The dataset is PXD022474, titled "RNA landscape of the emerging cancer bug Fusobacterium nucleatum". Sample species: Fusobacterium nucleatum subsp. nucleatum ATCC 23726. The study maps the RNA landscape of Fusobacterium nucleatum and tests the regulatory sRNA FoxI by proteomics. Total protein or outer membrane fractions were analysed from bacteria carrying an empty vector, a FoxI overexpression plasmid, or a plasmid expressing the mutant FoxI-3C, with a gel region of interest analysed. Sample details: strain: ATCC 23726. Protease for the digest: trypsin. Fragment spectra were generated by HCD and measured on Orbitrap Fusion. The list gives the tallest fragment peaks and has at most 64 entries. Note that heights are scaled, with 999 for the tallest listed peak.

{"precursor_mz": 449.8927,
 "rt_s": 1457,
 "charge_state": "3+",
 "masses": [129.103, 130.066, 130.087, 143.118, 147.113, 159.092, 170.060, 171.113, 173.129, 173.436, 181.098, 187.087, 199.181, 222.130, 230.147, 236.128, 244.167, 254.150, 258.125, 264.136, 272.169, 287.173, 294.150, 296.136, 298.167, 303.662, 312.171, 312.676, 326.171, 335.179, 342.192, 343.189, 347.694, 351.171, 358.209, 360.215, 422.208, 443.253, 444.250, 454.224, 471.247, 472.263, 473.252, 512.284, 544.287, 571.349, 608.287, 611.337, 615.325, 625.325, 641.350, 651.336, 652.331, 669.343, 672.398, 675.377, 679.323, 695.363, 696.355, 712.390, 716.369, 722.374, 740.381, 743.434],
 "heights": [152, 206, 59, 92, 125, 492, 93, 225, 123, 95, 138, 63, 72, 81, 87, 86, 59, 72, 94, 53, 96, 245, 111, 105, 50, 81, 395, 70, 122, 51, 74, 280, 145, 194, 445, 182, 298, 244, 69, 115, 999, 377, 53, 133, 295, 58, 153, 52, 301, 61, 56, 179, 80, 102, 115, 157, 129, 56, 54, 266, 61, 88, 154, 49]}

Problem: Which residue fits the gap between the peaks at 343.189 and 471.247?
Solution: The residue matching the gap of 128.058 is glutamine (Q), residue mass 128.059.

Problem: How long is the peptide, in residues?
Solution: The peptide is 11 residues long.

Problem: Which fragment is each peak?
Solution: 471.247 [b3]; 159.092 [immonium W]; 358.209 [y4-CH4SO]; 615.325 [y6-CH4SO]; 422.208 [y4]; 544.287 [y5-CH4SO]; 343.189 [b2]; 712.390 [a6]; 287.173 [y3-CH4SO]; 443.253 [a3]; 351.171 [y3]; 651.336 [b5-H2O]; 740.381 [b6]; 608.287 [y5]; 129.103 [y1-H2O]; 679.323 [y6]; 147.113 [y1]; 326.171 [b5-H2O++]; 454.224 [b3-NH3]; 294.150 [y2]; 296.136 [y5-NH3++]; 669.343 [b5]; 258.125 [int. AW]; 722.374 [b6-H2O]; 236.128 [b3++]; 130.087 [y1-NH3]; 641.350 [a5]; 335.179 [b5++]

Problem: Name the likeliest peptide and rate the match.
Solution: RWQPTAWAGM[+15.9949]K [very high]

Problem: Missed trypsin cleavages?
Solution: Missed cleavages: 1; C-terminal to R1.

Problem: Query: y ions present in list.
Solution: y1, y2, y3, y4, y5 and y6.

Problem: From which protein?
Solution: Major outer membrane protein (HMPREF0397_1003, D5RCR8), residues 355 to 365.

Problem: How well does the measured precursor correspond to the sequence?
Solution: From the calculated m/z, 449.8924, an error of +0.7 ppm follows.